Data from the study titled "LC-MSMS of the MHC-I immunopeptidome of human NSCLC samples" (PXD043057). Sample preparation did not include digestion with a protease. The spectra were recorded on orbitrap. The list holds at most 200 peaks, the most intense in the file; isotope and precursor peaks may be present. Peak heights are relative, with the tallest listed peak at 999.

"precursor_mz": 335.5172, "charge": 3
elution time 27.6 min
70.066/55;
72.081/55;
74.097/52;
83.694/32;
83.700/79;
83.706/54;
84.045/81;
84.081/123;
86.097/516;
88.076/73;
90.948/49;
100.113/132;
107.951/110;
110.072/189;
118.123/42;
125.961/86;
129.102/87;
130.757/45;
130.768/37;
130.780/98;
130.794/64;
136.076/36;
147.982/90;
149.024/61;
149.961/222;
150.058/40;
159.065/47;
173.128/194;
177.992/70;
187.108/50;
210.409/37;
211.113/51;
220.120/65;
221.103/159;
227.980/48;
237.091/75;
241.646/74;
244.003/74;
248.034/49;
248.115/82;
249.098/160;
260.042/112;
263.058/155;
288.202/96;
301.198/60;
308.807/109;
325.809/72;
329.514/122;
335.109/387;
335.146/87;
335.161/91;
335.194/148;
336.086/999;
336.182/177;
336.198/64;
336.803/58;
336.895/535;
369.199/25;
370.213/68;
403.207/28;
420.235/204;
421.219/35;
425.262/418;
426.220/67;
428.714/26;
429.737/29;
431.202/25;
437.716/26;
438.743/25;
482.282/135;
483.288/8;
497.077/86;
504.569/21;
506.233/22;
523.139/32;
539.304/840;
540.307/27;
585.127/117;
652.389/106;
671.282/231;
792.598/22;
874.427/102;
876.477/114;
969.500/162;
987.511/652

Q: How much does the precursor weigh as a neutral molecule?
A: Result 1003.530 Da; calc: (m/z − 1.00728) × 3.

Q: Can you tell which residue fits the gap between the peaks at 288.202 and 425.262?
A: The peaks are 137.060 apart, matching histidine (H) with residue mass 137.059.

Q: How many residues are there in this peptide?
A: The peptide has 9 residues.

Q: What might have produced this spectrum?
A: QHSLGGHRL
Match confidence: 0.99
Other candidates: none

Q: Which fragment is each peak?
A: imm(Q-NH3) 84.045, imm(L/I) 86.097, imm(H) 110.072, y_4^2+ 241.646, b_2-H2O 248.115, b_2-NH3 249.098, y_2 288.202, precursor-H2O^3+ 329.514, y_7^2+ 370.213, y_3 425.262, b_8-NH3^2+ 428.714, y_8-H2O^2+ 429.737, y_8^2+ 438.743, y_4 482.282, y_4 isotope 483.288, b_5-NH3 506.233, y_5 539.304, y_5 isotope 540.307, y_6 652.389, y_8 876.477

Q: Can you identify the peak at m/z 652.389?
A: Ion: y_6. m/z: 652.389. Corresponds to the last 6 residues (LGGHRL), charge 1+.

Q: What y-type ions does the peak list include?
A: y2, y3, y4, y5, y6, y7 and y8.